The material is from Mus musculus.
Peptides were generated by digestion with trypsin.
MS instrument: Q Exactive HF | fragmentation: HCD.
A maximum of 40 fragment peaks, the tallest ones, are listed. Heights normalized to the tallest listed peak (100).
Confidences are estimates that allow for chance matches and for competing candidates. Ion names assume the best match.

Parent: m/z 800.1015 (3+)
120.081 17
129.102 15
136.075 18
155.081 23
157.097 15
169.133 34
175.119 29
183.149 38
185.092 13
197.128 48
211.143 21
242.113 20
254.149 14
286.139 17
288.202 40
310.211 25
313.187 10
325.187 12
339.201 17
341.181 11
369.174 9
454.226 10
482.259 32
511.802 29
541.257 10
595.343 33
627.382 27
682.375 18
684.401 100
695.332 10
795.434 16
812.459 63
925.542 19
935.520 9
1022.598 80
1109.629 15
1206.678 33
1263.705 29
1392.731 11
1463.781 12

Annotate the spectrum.
175.119 → y1
288.202 → y2
627.382 → y5
684.401 → y6
812.459 → y7
925.542 → y8
1022.598 → y9
511.802 → y9²⁺
1109.629 → y10
1206.678 → y11
1263.705 → y12
1463.781 → y14
286.139 → b3
482.259 → b5
595.343 → b6
682.375 → b7
935.520 → b10
795.434 → y7-NH3
129.102 → internal GV-CO
155.081 → internal PG
157.097 → internal GV
169.133 → internal PV-CO
183.149 → internal PL-CO
185.092 → internal SP
197.128 → internal PV
211.143 → internal PL
242.113 → internal SPG
254.149 → internal PGV
310.211 → internal PVI
325.187 → internal PGVA
339.201 → internal PLQ
341.181 → internal SPGV
369.174 → internal GDPV
454.226 → internal PGVAE

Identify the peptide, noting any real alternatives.
LGDPVISPGVAEGPSPLQGPLEIR
ID confidence: very high

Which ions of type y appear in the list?
y1, y2, y5, y6, y7, y8, y9, y10, y11, y12 and y14.

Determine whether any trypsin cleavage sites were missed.
No site was missed.

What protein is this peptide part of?
Uncharacterized protein (8030474K03Rik, Q8BZY1), residues 78 to 101.